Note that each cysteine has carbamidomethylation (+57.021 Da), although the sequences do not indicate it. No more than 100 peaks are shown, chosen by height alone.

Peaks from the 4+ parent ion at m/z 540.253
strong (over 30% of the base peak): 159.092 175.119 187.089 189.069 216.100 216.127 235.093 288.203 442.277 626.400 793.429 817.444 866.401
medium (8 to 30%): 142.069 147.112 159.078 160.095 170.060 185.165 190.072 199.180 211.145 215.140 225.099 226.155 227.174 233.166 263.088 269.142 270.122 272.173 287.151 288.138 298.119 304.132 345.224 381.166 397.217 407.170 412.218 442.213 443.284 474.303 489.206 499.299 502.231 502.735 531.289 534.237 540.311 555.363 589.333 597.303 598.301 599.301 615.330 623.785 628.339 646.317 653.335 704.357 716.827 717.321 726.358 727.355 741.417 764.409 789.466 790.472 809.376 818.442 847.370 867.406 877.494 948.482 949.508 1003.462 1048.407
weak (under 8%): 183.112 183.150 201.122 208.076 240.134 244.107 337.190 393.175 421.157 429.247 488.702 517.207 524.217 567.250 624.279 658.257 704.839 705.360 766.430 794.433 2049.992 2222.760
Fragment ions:
  175.119 y1 +R
  288.203 y2 +L
  531.289 y4 +NE
  646.317 y5 +D
  809.376 y6 +Y
  866.401 y7 +G
  1003.462 y8 +H
  502.231 y8++
  623.785 y10++ +GW
  716.827 y11++ +W
  226.155 b2 +KP
  412.218 b4 +EG
  598.301 b5 +W
  726.358 b6 +Q
  337.190 b3-H2O
  381.166 int(GWH)
  567.250 int(WGWH)
  159.092 Imm-W
  160.095 Imm-W 13C
  502.735 y8++ 13C
  599.301 b5 13C
  727.355 b6 13C
  867.406 y7 13C
Putative IDs:
#1 KPEGWQWGWHGYDNELR (prob. 0.99)
Formula: C100H132N28O27; Matched intensity: 26%; Bonds covered: 12 of 16; Protein's organism: Bos taurus; Measured neutral mass: 2156.983 Da; Residues whose order the peaks leave open: K1-P2, E3-G4, G8-W9, N14-E15
Likely interfering peptide: AVAHITGGGLLENIPR [z=3] - y2 272.173, y4 499.299, y5 628.339, b9 764.409, b10 877.494

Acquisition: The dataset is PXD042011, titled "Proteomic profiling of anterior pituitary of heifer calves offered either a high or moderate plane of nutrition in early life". Sample origin: Bos taurus. Recorded for this sample: material: anterior pituitary; time: 21 weeks of age. Protease for the digest: trypsin. Run on Q Exactive HF, fragmented with HCD.